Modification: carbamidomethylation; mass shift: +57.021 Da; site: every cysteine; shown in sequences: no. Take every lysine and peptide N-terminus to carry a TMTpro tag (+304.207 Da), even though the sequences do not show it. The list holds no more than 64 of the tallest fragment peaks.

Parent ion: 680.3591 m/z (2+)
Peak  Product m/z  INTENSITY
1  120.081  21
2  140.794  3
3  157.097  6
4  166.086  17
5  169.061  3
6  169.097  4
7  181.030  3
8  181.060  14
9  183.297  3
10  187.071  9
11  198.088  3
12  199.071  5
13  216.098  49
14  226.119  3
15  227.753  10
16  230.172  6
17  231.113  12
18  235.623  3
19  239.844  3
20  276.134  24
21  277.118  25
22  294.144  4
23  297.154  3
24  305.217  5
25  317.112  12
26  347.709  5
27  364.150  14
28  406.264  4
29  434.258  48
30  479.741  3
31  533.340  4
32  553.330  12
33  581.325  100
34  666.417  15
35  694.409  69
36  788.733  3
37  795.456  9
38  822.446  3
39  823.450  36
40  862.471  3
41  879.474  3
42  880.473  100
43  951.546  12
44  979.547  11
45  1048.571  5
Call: EFIEGVSQF, 0.99
Precursor mass error: -0.5 ppm
Matched intensity: 85%
Cleavages seen: 8 of 8
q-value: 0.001
Source protein: Calcineurin subunit B type 1 (PPP3R1, P63098)
Location: 74-82
Protein's organism: Homo sapiens
Precursor neutral mass: 1358.704 Da
Matched peaks: 166.086 -> y1 | 294.144 -> y2 | 434.258 -> b1 | 581.325 -> b2 | 694.409 -> b3 | 823.450 -> b4 | 880.473 -> b5 | 979.547 -> b6 | 276.134 -> y2-H2O | 277.118 -> y2-NH3 | 364.150 -> y3-NH3 | 862.471 -> b5-H2O | 1048.571 -> b7-H2O | 406.264 -> a1 | 553.330 -> a2 | 666.417 -> a3 | 795.456 -> a4 | 951.546 -> a6 | 157.097 -> GV internal | 169.061 -> EG-H2O internal | 187.071 -> EG internal | 198.088 -> SQ-H2O internal | 216.098 -> SQ internal | 120.081 -> immonium F | 305.217 -> cleaved tag

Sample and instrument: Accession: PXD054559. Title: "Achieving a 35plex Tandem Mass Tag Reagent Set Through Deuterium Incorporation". organism=Homo sapiens. Sample details: material: cells. Proteolysis: trypsin. Fragmentation | HCD.